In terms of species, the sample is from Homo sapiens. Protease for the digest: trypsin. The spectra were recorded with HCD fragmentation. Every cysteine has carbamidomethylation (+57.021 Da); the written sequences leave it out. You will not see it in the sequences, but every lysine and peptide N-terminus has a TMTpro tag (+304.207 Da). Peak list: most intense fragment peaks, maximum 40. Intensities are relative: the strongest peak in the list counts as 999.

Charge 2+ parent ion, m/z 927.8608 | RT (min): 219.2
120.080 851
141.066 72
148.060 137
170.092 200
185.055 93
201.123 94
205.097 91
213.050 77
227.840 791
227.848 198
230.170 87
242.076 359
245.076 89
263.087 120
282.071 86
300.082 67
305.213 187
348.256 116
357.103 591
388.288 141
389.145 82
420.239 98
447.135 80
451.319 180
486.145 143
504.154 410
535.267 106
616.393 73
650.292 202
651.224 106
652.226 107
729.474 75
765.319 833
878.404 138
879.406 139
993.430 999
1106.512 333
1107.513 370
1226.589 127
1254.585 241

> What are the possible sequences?
DDDDIDLFGS[+79.9663]DDE
How sure: 0.99

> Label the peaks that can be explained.
993.430: b6
120.080: Imm-F
765.319: b4
504.154: y5-H3PO4
1107.513: b7 isotope
1106.512: b7
650.292: b3
305.213: intact tag
879.406: b5 isotope
878.404: b5
148.060: y1
263.087: y2
651.224: y6-H3PO4
535.267: b2
420.239: b1
205.097: int(FG)
245.076: y2-H2O
447.135: y4-H3PO4

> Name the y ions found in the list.
y1 and y2.